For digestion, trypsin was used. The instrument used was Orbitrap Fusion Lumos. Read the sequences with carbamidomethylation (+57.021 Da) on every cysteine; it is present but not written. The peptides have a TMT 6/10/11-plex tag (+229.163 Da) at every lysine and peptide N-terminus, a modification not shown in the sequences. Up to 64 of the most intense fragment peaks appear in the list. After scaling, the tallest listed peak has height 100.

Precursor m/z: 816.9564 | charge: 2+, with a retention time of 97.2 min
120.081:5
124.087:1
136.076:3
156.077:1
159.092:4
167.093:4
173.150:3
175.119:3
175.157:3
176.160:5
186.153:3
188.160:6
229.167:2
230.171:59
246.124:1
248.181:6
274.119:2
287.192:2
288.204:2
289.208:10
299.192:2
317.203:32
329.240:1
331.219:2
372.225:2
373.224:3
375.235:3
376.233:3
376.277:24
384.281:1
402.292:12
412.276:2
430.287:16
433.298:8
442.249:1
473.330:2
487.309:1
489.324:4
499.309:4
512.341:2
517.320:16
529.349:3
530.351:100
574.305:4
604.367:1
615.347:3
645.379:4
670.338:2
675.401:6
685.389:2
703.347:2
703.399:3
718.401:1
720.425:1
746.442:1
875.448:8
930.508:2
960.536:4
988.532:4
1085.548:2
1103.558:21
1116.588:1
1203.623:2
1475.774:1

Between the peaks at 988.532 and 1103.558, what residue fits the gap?
Difference 115.026, in line with aspartate (D) (residue mass 115.027).

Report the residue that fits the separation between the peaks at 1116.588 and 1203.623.
The spacing of 87.035 matches serine (S), whose residue mass is 87.032.

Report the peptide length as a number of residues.
Number of residues: 11.

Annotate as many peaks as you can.
immonium W 159.09, cleaved tag 230.17, int. SW-28 246.12, int. SW 274.12, a1 289.21, b1 317.20, y1 376.28, a2 402.29, b2-18 412.28, b2 430.29, y2 433.30, a3 489.32, b3-18 499.31, y3-18 512.34, b3 517.32, y3 530.35, y4 645.38, a4 675.40, b4-18 685.39, b4 703.40, b6 875.45, y7 930.51, a7 960.54, b7 988.53, b8-18 1085.55, b8 1103.56, y8 1116.59, y9 1203.62

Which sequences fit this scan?
SISWDGLDPGK
Assignment confidence: 99%

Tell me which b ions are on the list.
b1, b2, b3, b4, b6, b7 and b8.

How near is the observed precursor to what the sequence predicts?
The computed m/z is 816.9535; the error is therefore +3.5 ppm.

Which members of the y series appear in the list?
y1, y2, y3, y4, y7, y8 and y9.

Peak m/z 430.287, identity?
Peak m/z 430.287 -> b2: the first 2 residues (SI), charge 1+.